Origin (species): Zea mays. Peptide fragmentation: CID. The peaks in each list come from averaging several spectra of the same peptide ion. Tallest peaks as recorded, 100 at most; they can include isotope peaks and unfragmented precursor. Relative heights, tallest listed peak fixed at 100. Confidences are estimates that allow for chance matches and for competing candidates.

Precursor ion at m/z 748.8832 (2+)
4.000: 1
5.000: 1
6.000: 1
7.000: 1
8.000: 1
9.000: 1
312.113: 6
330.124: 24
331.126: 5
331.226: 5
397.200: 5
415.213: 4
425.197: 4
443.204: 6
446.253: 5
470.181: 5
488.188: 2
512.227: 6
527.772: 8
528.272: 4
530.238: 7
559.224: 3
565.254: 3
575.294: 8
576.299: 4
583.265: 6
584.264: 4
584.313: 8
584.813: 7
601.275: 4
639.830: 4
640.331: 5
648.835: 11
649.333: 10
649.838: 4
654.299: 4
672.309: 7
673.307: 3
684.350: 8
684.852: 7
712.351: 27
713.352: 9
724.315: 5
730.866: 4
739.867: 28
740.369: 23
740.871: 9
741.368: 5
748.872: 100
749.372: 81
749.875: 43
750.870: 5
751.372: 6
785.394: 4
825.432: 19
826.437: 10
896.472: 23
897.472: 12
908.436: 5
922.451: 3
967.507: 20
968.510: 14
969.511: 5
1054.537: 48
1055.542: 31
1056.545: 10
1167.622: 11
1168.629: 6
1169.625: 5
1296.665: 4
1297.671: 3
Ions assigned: 331.226 [y3 +LAK] | 446.253 [y4 +D] | 575.294 [y5 +E] | 712.351 [y6 +H] | 825.432 [y7 +L] | 896.472 [y8 +A] | 967.507 [y9 +A] | 1054.537 [y10 +S] | 527.772 [y10²⁺] | 1167.622 [y11 +I] | 584.313 [y11²⁺] | 1296.665 [y12 +E] | 648.835 [y12²⁺] | 684.350 [y13²⁺ +A] | 330.124 [b3 +EAE] | 443.204 [b4 +I] | 530.238 [b5 +S] | 601.275 [b6 +A] | 672.309 [b7 +A] | 785.394 [b8 +L] | 922.451 [b9 +H] | 639.830 [y12-H2O²⁺] | 312.113 [b3-H2O] | 425.197 [b4-H2O] | 512.227 [b5-H2O] | 583.265 [b6-H2O] | 654.299 [b7-H2O] | 415.213 [a4] | 739.867 [p-H2O²⁺] | 748.872 [p²⁺] | 331.126 [b3 iso1] | 528.272 [y10²⁺ iso1] | 576.299 [y5 iso1] | 584.264 [b6-H2O iso1] | 584.813 [y11²⁺ iso1] | 640.331 [y12-H2O²⁺ iso1] | 649.333 [y12²⁺ iso1] | 649.838 [y12²⁺ iso2] | 673.307 [b7 iso1] | 684.852 [y13²⁺ iso1] | 713.352 [y6 iso1] | 740.369 [p-H2O²⁺ iso1] | 740.871 [p-H2O²⁺ iso2] | 741.368 [p-H2O²⁺ iso3] | 749.372 [p²⁺ iso1] | 749.875 [p²⁺ iso2] | 826.437 [y7 iso1] | 897.472 [y8 iso1] | 968.510 [y9 iso1] | 969.511 [y9 iso2] | 1055.542 [y10 iso1] | 1056.545 [y10 iso2] | 1168.629 [y11 iso1] | 1169.625 [y11 iso2] | 1297.671 [y12 iso1]
Best candidate: EAEISAALHEDLAK
Est. probability: 99%
Lower-ranked matches: nothing close
Monoisotopic mass: 1495.7518 Da | Backbone bonds with an ion: 11 of 13 | Order not fixed by the main ion series: L12-K14